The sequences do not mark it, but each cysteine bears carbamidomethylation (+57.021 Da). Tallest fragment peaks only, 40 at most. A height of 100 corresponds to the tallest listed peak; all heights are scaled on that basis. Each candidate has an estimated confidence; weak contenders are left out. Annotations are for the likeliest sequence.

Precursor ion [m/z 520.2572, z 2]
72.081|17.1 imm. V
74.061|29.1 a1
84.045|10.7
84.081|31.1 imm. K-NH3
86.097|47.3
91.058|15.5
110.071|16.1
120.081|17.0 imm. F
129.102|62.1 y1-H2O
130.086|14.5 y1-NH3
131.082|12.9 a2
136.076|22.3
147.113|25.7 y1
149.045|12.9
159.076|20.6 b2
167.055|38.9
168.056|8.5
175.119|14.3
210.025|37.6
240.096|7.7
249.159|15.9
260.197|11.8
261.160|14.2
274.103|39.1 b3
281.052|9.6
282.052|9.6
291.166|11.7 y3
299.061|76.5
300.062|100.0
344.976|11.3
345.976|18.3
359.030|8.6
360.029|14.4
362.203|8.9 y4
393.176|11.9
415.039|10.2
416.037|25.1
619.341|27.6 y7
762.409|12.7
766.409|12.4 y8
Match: TGDFVSAASGK
How sure: confident
Modifications: none
Monoisotopic mass: 1038.4982 Da
Share of listed intensity explained: 36%
Bond coverage: 6 of 10
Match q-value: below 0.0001
Observed mass: 1038.500 Da
Stretches of unproven order: T1-G2, V5-A7, S9-G10

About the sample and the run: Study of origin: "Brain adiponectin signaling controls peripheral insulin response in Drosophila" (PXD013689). The sample was obtained from Drosophila melanogaster. Sample details: material: whole larvae lysate; extract: anti-Myc immunoprecipitation. Digestion protease: trypsin. Tandem mass spectra were obtained on Q Exactive.